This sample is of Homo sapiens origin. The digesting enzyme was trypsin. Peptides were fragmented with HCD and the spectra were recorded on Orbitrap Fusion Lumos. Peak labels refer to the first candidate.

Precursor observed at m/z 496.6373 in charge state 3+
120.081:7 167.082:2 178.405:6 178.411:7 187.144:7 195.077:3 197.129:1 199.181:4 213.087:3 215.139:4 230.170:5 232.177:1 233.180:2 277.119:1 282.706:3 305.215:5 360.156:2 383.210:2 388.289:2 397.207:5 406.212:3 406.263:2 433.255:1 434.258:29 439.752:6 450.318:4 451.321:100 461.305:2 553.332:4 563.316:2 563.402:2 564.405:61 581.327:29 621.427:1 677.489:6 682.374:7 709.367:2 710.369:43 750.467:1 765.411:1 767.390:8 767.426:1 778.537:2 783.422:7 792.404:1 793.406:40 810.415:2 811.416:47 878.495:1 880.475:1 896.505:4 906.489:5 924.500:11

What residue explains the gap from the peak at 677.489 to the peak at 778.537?
The peaks are 101.048 apart, matching threonine (T) with residue mass 101.048.

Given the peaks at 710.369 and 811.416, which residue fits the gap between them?
Observed 101.047, residue mass 101.048, matched to threonine (T).

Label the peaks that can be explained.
{"y1 +K(tmtpro)": 451.321, "y2 +I": 564.405, "y2²⁺": 282.706, "y3 +L": 677.489, "y4 +T": 778.537, "b1 +(tmtpro)-E": 434.258, "b2 +F": 581.327, "b3 +E": 710.369, "b4 +T": 811.416, "b5 +L": 924.500, "b2-H2O": 563.316, "b4-H2O": 793.406, "b5-H2O": 906.489, "a1": 406.263, "a2": 553.332, "a3": 682.374, "a4": 783.422, "a5": 896.505, "internal TL-CO": 187.144, "internal TL-H2O": 197.129, "internal TL": 215.139, "internal FE": 277.119, "F immonium": 120.081, "tag ion": 305.215}

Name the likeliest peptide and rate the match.
(tmtpro)-EFETLIK(tmtpro)
Probability correct: 0.98

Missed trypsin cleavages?
Zero.

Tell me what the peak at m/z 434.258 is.
m/z 434.258 is labelled b1, which refers to the first residue (E), charge 1+.

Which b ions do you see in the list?
b1, b2, b3, b4 and b5.

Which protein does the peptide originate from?
Carboxypeptidase D (CPD, O75976), residues 901 to 907.